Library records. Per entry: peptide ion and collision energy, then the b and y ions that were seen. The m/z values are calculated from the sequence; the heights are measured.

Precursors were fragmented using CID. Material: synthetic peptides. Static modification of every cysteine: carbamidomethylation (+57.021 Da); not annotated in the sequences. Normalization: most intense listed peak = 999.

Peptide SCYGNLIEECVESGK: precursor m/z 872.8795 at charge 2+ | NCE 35
248.070  5 <b2>
291.166  47 <y3>
411.133  36 <b3>
420.209  91 <y4>
468.155  21 <b4>
469.200  3 <y8++>
519.277  58 <y5>
582.198  43 <b5>
582.284  43 <y10++>
639.306  6 <y11++>
667.816  21 <y12++>
679.308  249 <y6>
695.282  217 <b6>
749.348  274 <y13++>
808.351  455 <y7>
808.366  455 <b7>
829.363  43 <y14++>
937.393  999 <y8>
937.408  999 <b8>
1050.477  756 <y9>
1066.451  72 <b9>
1163.561  204 <y10>
1226.482  34 <b10>
1277.604  101 <y11>
1325.550  70 <b11>
1334.626  223 <y12>
1454.593  118 <b12>
1497.689  160 <y13>
1541.625  47 <b13>
1598.646  13 <b14>

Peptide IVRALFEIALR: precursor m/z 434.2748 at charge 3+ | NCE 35
175.119  135 <y1>
185.134  82 <b3++>
213.160  64 <b2>
236.666  112 <y4++>
277.195  142 <b5++>
288.203  220 <y2>
301.187  59 <y5++>
350.729  185 <b6++>
359.240  576 <y3>
369.261  88 <b3>
374.721  160 <y6++>
415.250  999 <b7++>
440.298  29 <b4>
471.792  144 <b8++>
472.324  782 <y4>
507.311  131 <b9++>
544.832  227 <y9++>
553.382  124 <b5>
563.853  37 <b10++>
594.367  154 <y10++>
601.367  228 <y5>
700.450  148 <b6>
748.435  48 <y6>
829.493  232 <b7>
942.577  7 <b8>

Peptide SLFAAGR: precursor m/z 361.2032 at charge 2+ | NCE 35
175.119  6 <y1>
187.611  1 <y4++>
201.123  543 <b2>
232.140  48 <y2>
261.145  209 <y5++>
303.178  165 <y3>
317.687  9 <y6++>
348.192  175 <b3>
374.215  292 <y4>
419.229  73 <b4>
490.266  35 <b5>
521.283  999 <y5>
547.287  3 <b6>
634.367  1 <y6>

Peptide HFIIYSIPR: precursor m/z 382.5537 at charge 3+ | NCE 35
175.119  33 <y1>
193.132  17 <y3++>
199.613  2 <b3++>
236.648  143 <y4++>
256.155  86 <b4++>
272.172  999 <y2>
285.135  30 <b2>
318.179  516 <y5++>
337.687  379 <b5++>
374.721  7 <y6++>
381.203  7 <b6++>
385.256  1 <y3>
398.219  276 <b3>
431.263  2 <y7++>
437.745  388 <b7++>
472.288  709 <y4>
486.271  4 <b8++>
504.797  1 <y8++>
511.303  810 <b4>
635.351  174 <y5>
674.366  180 <b5>
761.398  74 <b6>
874.482  8 <b7>

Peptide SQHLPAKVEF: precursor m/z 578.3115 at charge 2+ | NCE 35
166.086  22 <y1>
216.098  39 <b2>
282.150  4 <b5++>
295.129  26 <y2>
297.168  42 <y5++>
353.157  278 <b3>
381.716  30 <b7++>
394.197  32 <y3>
402.237  4 <y7++>
431.251  94 <b8++>
466.241  558 <b4>
470.766  715 <y8++>
495.772  539 <b9++>
522.292  39 <y4>
534.795  8 <y9++>
563.294  14 <b5>
593.329  16 <y5>
634.331  51 <b6>
690.382  999 <y6>
762.426  82 <b7>
803.466  232 <y7>
861.494  146 <b8>
940.525  122 <y8>
990.537  84 <b9>
1068.584  1 <y9>

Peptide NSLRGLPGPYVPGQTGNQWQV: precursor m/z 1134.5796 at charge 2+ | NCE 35
432.224  12 <y3>
471.267  29 <b4>
528.285  27 <b10++>
528.289  27 <b5>
560.283  3 <y4>
577.819  2 <b11++>
626.346  4 <b12++>
641.373  339 <b6>
654.857  7 <b13++>
674.326  10 <y5>
718.886  5 <b14++>
731.347  13 <y6>
738.426  15 <b7>
769.410  8 <b15++>
795.447  56 <b8>
797.920  8 <b16++>
832.395  36 <y7>
892.500  10 <b9>
918.971  40 <b18++>
960.453  13 <y8>
1012.011  121 <b19++>
1017.475  31 <y9>
1034.042  45 <y19++>
1055.563  117 <b10>
1077.558  29 <y20++>
1114.528  999 <y10>
1154.632  989 <b11>
1213.596  92 <y11>
1251.684  16 <b12>
1308.706  12 <b13>
1376.659  7 <y12>
1436.765  61 <b14>
1473.712  41 <y13>
1530.734  9 <y14>
1537.812  37 <b15>
1594.834  14 <b16>
1627.786  395 <y15>
1708.877  17 <b17>
1740.870  10 <y16>
1797.892  21 <y17>
1836.935  29 <b18>

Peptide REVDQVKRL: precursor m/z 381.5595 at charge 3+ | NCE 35
132.102  7 <y1>
193.113  3 <b3++>
208.653  20 <y3++>
250.627  19 <b4++>
258.187  121 <y4++>
286.151  94 <b2>
288.203  93 <y2>
314.656  297 <b5++>
322.216  254 <y5++>
364.190  17 <b6++>
385.219  54 <b3>
416.298  573 <y3>
428.238  34 <b7++>
429.264  53 <y7++>
493.785  24 <y8++>
500.246  999 <b4>
506.288  17 <b8++>
515.366  519 <y4>
628.305  251 <b5>
643.425  20 <y5>
727.373  23 <b6>
758.452  9 <y6>
855.468  4 <b7>
857.520  9 <y7>
986.563  1 <y8>

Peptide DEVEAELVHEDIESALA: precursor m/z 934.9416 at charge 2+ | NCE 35
274.176  1 <y3>
344.145  4 <b3>
361.208  11 <y4>
473.188  4 <b4>
490.251  15 <y5>
542.269  4 <y10++>
544.225  7 <b5>
576.264  2 <b10++>
603.335  8 <y6>
633.778  27 <b11++>
663.333  4 <y12++>
673.268  9 <b6>
690.320  35 <b12++>
718.362  7 <y7>
754.841  101 <b13++>
763.373  7 <y14++>
786.352  18 <b7>
798.357  66 <b14++>
833.876  398 <b15++>
847.404  12 <y8>
877.428  28 <y16++>
885.420  34 <b8>
890.418  999 <b16++>
984.463  15 <y9>
1022.479  9 <b9>
1083.532  8 <y10>
1151.521  12 <b10>
1196.616  11 <y11>
1266.548  30 <b11>
1325.658  4 <y12>
1379.633  73 <b12>
1396.695  5 <y13>
1508.675  45 <b13>
1525.738  1 <y14>
1595.707  17 <b14>
1624.807  1 <y15>
1666.744  19 <b15>

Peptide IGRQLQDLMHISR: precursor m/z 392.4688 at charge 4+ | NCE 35
131.579  1 <y2++>
164.111  1 <b3++>
171.113  3 <b2>
171.436  3 <y4+++>
175.119  2 <y1>
188.121  2 <y3++>
215.116  2 <y5+++>
228.140  3 <b4++>
252.811  1 <y6+++>
256.651  24 <y4++>
262.151  25 <y2>
284.682  10 <b5++>
291.153  1 <y7+++>
322.171  18 <y5++>
327.214  5 <b3>
333.840  3 <y8+++>
348.711  15 <b6++>
371.534  12 <y9+++>
375.235  36 <y3>
378.713  37 <y6++>
398.213  8 <b10+++>
406.225  17 <b7++>
414.220  1 <y10+++>
435.908  4 <b11+++>
436.226  154 <y7++>
455.272  20 <b4>
462.767  11 <b8++>
464.919  2 <b12+++>
466.254  42 <y11+++>
485.261  999 <y12+++>
500.256  48 <y8++>
512.294  23 <y4>
528.287  3 <b9++>
556.798  4 <y9++>
568.357  9 <b5>
596.816  17 <b10++>
620.827  1 <y10++>
643.334  9 <y5>
653.358  1 <b11++>
696.415  1 <b6>
727.388  1 <y12++>
756.419  2 <y6>
811.442  3 <b7>
871.445  1 <y7>
924.526  1 <b8>
1055.567  1 <b9>

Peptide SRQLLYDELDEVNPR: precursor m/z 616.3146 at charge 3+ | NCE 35
175.119  13 <y1>
186.603  1 <b3++>
243.145  9 <y4++>
244.140  17 <b2>
272.172  473 <y2>
299.687  9 <b5++>
307.666  5 <y5++>
365.180  47 <y6++>
372.199  16 <b3>
386.215  816 <y3>
421.722  118 <y7++>
438.732  44 <b7++>
485.283  662 <y4>
486.243  202 <y8++>
503.254  260 <b8++>
543.757  86 <y9++>
559.796  451 <b9++>
598.367  277 <b5>
614.326  1 <y5>
625.288  69 <y10++>
681.830  689 <y11++>
729.353  830 <y6>
731.365  999 <b12++>
738.372  9 <y12++>
761.430  170 <b6>
788.386  940 <b13++>
802.402  14 <y13++>
836.912  21 <b14++>
842.437  132 <y7>
876.457  65 <b7>
880.452  2 <y14++>
971.479  51 <y8>
1005.500  142 <b8>
1086.506  39 <y9>
1118.584  38 <b9>
1233.611  11 <b10>
1249.570  9 <y10>
1362.654  7 <y11>
1461.722  1 <b12>
1475.738  1 <y12>